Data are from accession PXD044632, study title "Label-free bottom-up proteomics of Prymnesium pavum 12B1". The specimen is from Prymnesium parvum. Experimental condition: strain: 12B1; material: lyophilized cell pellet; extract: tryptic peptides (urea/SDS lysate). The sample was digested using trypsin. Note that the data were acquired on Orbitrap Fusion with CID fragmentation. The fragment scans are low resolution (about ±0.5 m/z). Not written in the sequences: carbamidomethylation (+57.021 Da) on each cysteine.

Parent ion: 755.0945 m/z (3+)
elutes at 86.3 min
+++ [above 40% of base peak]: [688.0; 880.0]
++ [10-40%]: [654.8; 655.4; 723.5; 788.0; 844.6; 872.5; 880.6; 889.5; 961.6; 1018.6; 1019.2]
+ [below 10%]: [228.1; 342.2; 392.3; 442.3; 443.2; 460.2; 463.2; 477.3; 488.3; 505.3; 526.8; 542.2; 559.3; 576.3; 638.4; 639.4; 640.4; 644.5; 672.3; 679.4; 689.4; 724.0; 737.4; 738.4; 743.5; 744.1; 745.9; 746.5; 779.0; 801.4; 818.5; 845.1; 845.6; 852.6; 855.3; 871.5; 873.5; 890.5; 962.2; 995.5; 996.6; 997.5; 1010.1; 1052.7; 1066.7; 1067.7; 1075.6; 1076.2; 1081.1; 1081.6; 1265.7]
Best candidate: LNNYALEAPPKPLNNQLLIK (confidence 99%)
Elemental formula: C104H171N27O29
Calculated mass: 2262.2736 Da
Explained intensity: 69%
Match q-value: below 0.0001
Taxon: Prymnesium parvum
Fragment assignments: b2 (228.1); b3 (342.2); b4-NH3 (488.3); b4 (505.3); b5-NH3 (559.3); b5 (576.3); y11++ (639.4); b12++ (654.8); y12++ (688.0); b6 (689.4); y13++ (723.5); y14++ (788.0); b7-NH3 (801.4); b7 (818.5); y15++ (844.6); b8-NH3 (872.5); b8-NH3 isotope (873.5); y16++ (880.0); b8 (889.5); b8 isotope (890.5); y17++ (961.6); y18++ (1018.6); y9 (1052.7); y19++ (1075.6)